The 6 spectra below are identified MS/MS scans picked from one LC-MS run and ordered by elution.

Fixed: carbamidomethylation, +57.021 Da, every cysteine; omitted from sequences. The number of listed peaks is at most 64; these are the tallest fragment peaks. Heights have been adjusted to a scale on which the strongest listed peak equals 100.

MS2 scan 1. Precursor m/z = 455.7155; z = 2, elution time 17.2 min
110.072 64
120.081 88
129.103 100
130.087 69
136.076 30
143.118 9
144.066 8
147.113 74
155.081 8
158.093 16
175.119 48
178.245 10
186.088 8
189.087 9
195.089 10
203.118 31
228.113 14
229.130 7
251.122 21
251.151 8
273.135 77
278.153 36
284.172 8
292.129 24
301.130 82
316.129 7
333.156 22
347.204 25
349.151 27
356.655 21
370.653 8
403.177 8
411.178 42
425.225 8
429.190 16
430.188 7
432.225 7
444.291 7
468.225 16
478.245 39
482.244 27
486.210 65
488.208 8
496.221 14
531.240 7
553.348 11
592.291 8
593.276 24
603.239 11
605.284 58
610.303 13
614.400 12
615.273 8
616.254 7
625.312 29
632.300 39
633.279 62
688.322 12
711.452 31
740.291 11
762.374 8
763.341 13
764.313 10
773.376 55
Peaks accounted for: 110.072 -> Imm-H, 120.081 -> Imm-F, 129.103 -> y1-H2O, 130.087 -> y1-NH3, 136.076 -> Imm-Y, 147.113 -> y1, 158.093 -> int(QG-CO), 186.088 -> int(QG), 273.135 -> a2, 278.153 -> y2, 292.129 -> int(YQ), 301.130 -> b2, 333.156 -> int(QGF), 349.151 -> int(YQG), 411.178 -> b3-H2O, 425.225 -> y3, 429.190 -> b3, 482.244 -> y4, 486.210 -> b4, 496.221 -> int(YQGF), 593.276 -> y5-NH3, 605.284 -> a5, 610.303 -> y5, 615.273 -> b5-H2O, 616.254 -> b5-NH3, 633.279 -> b5, 764.313 -> b6
Peptide matches:
1. HYQGFMK (99%)
Mods: none
Monoisotopic mass: 909.4167 Da
Error: -0.3 ppm
Cleavages seen: 5 of 6
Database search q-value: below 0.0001
Measured neutral mass: 909.416 Da
Likely also present: DTDRDHFMTAR/3 at m/z 455.54, with 175.119 -> y1, 347.204 -> y3, 478.245 -> y4, 488.208 -> b4, 603.239 -> b5, 625.312 -> y5, 762.374 -> y6

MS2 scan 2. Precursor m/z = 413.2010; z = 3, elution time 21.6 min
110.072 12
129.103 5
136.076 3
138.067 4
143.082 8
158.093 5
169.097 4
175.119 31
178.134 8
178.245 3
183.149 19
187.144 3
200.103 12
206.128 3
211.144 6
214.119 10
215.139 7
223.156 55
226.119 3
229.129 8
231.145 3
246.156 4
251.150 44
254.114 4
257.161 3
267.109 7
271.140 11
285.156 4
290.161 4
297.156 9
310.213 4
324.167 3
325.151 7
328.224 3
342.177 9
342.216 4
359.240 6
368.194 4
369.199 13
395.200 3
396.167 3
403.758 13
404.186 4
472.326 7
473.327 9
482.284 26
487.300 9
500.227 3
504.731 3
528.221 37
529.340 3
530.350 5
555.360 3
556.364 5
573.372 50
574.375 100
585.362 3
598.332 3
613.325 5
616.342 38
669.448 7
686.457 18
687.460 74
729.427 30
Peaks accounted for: 110.072 -> Imm-H, 158.093 -> y1-NH3, 175.119 -> y1, 267.109 -> b2, 369.199 -> y3, 396.167 -> b3-H2O, 482.284 -> y4, 500.227 -> a4, 528.221 -> b4, 613.325 -> y5
Peptide matches:
1. HEFNPMLGHR (99%)
Mods: none
Monoisotopic mass: 1236.5822 Da
Error: -0.8 ppm
Cleavages seen: 6 of 9
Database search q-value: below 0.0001
Measured neutral mass: 1236.581 Da
Likely also present: HLTLIAR/2 at m/z 412.26, with 246.156 -> y2, 251.150 -> b2, 359.240 -> y3, 472.326 -> y4, 573.372 -> y5, 686.457 -> y6

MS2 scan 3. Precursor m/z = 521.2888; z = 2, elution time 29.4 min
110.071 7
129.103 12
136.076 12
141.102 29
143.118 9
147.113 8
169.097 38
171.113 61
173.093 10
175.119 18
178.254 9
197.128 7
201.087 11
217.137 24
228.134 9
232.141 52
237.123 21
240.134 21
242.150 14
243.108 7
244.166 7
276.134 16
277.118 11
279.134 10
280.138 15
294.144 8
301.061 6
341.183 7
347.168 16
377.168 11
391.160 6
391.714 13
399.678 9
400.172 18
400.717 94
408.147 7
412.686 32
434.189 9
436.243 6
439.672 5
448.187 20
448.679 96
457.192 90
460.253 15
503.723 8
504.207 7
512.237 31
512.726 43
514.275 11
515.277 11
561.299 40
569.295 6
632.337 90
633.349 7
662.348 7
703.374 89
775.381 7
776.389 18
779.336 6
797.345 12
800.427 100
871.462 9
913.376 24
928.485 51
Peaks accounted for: 141.102 -> int(AP-CO), 143.118 -> a2, 169.097 -> int(AP), 171.113 -> b2, 173.093 -> int(AT), 175.119 -> y1, 232.141 -> y2, 240.134 -> int(APA), 242.150 -> b3, 341.183 -> int(PAAT), 347.168 -> y3, 391.714 -> y8-H2O++, 400.717 -> y8++, 460.253 -> y4, 561.299 -> y5, 569.295 -> int(PAATID), 632.337 -> y6, 703.374 -> y7, 800.427 -> y8, 871.462 -> y9, 928.485 -> y10
Peptide matches:
1. IGAPAATIDGR (99%)
Mods: none
Monoisotopic mass: 1040.5615 Da
Error: +1.5 ppm
Cleavages seen: 10 of 10
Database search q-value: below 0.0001
Measured neutral mass: 1040.563 Da

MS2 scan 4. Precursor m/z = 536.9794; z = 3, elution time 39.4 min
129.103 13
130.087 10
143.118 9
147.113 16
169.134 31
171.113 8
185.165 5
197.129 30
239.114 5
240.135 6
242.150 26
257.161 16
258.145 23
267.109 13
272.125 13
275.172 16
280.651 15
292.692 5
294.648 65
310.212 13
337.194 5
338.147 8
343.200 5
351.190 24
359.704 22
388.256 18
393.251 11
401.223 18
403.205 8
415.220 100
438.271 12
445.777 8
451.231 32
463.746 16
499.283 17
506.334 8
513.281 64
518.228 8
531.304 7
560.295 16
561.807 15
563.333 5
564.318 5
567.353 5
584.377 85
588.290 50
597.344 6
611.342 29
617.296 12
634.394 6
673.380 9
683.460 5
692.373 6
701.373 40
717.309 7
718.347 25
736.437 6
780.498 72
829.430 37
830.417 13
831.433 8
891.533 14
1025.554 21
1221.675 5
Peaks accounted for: 129.103 -> y1-H2O, 130.087 -> y1-NH3, 147.113 -> y1, 169.134 -> int(PV-CO), 197.129 -> int(PV), 239.114 -> a2, 257.161 -> y2-H2O, 258.145 -> y2-NH3, 267.109 -> b2, 275.172 -> y2, 292.692 -> y5++, 294.648 -> b5++, 310.212 -> int(PVI), 338.147 -> b3, 351.190 -> b6++, 388.256 -> y3, 393.251 -> int(PVPV), 415.220 -> b7++, 438.271 -> int(LQPV), 451.231 -> b4, 463.746 -> b8++, 506.334 -> int(PVPVI), 513.281 -> b9++, 531.304 -> p-NH3+++, 560.295 -> a5, 561.807 -> b10++, 567.353 -> y5-NH3, 584.377 -> y5, 588.290 -> b5, 611.342 -> b11++, 634.394 -> int(PVPVIQ), 673.380 -> a6, 701.373 -> b6, 736.437 -> y13++, 780.498 -> y7, 829.430 -> b7, 891.533 -> y8-NH3, 1025.554 -> b9, 1221.675 -> b11
Peptide matches:
1. HEALHLQPVPVIQK (99%)
Mods: none
Monoisotopic mass: 1607.9148 Da
Error: +1.0 ppm
Cleavages seen: 13 of 13
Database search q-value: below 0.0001
Measured neutral mass: 1607.916 Da
Likely also present: GLALTVDGNGR/2 at m/z 536.79, with 171.113 -> b2, 242.150 -> b3, 403.205 -> y4, 518.228 -> y5, 617.296 -> y6, 718.347 -> y7, 831.433 -> y8

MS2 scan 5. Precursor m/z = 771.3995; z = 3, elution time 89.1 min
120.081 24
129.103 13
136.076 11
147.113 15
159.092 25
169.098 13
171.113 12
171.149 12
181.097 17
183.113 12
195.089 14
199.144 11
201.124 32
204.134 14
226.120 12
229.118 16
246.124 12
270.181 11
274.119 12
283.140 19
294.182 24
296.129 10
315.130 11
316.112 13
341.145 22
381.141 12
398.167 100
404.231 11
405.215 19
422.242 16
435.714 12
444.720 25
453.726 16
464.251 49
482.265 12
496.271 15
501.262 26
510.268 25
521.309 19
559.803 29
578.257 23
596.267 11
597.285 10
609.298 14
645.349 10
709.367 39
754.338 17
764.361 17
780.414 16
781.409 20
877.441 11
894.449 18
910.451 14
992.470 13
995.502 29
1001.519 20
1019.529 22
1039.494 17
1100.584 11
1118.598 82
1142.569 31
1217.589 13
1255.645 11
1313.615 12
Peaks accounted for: 129.103 -> y1-H2O, 136.076 -> Imm-Y, 147.113 -> y1, 171.149 -> a2, 199.144 -> b2, 204.134 -> y2, 270.181 -> b3, 464.251 -> y4, 609.298 -> y11++, 764.361 -> y7, 877.441 -> y8, 992.470 -> y9, 1217.589 -> y11
Peptide matches:
1. VVAVNEALLDAPQDINADPYGK (90%)
Mods: none
Monoisotopic mass: 2311.1696 Da
Error: +3.1 ppm
Cleavages seen: 9 of 21
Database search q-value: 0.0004
Taxon: Neomoorella thermoacetica
Measured neutral mass: 2311.177 Da
Likely also present: EVSWEEALDYTAK/2 at m/z 770.86, with 229.118 -> b2, 482.265 -> y4, 597.285 -> y5, 781.409 -> y7, 910.451 -> y8, 1039.494 -> y9

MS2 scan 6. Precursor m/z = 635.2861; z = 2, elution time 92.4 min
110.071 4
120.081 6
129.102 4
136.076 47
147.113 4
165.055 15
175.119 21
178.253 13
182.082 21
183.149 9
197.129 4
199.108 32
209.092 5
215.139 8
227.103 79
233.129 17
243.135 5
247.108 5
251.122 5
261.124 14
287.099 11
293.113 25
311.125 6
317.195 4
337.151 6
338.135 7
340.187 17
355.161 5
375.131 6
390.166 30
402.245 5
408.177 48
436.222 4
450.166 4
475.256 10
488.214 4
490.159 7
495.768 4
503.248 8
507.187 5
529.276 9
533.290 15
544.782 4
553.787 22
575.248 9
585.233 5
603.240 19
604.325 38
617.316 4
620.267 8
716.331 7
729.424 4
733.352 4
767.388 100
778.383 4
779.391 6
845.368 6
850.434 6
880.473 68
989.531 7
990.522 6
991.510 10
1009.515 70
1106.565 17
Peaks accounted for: 136.076 -> Imm-Y, 182.082 -> y1, 287.099 -> b3, 293.113 -> y2-H2O, 311.125 -> y2, 340.187 -> int(IEP), 390.166 -> y3-H2O, 408.177 -> y3, 450.166 -> b4, 490.159 -> b5-NH3, 507.187 -> b5, 603.240 -> b6-NH3, 620.267 -> b6, 716.331 -> b7-NH3, 733.352 -> b7, 845.368 -> b8-NH3
Peptide matches:
1. DGNYGLIEPEY (99%)
Mods: none
Monoisotopic mass: 1268.5561 Da
Error: +1.2 ppm
Cleavages seen: 8 of 10
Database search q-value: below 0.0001
Measured neutral mass: 1268.558 Da

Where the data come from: In terms of species, the sample is from Moorella thermoacetica ATCC 39073. Sample details: strain: ATCC 39073. Digestion protease: trypsin. These are HCD spectra acquired on Orbitrap Fusion Lumos.